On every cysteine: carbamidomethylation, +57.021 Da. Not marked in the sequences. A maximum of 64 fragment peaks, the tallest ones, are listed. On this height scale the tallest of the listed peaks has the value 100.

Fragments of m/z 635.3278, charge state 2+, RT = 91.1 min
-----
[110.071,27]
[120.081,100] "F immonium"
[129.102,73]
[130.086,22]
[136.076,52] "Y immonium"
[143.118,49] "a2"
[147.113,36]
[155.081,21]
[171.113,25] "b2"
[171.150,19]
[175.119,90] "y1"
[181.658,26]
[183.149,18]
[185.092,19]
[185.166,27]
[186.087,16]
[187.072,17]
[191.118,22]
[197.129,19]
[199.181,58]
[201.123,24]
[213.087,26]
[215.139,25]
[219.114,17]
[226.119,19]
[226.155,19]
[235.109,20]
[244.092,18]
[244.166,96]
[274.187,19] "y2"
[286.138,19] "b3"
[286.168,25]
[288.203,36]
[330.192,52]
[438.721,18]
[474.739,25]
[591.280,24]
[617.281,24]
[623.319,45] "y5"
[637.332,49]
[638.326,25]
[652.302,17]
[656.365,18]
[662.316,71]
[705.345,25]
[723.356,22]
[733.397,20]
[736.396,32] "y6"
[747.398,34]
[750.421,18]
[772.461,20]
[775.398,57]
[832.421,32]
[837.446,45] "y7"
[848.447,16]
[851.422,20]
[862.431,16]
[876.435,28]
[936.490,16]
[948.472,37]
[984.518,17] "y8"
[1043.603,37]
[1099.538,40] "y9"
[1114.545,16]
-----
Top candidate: AVDFTLGYEVR [confident, 99%]
Modifications: none
Formula: C58H88N14O18
Intensity explained: 27%
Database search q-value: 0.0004
Protein match: Conserved protein (Rv2475c, I6Y9E8)
Residues: 83-93
Species: Mycobacterium tuberculosis
Residues whose order the peaks leave open: A1-V2, G7-E9

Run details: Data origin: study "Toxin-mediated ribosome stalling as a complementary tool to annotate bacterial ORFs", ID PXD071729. The sample was prepared from Mycobacterium tuberculosis H37Rv. Protease: trypsin. Spectra were acquired on Orbitrap Eclipse.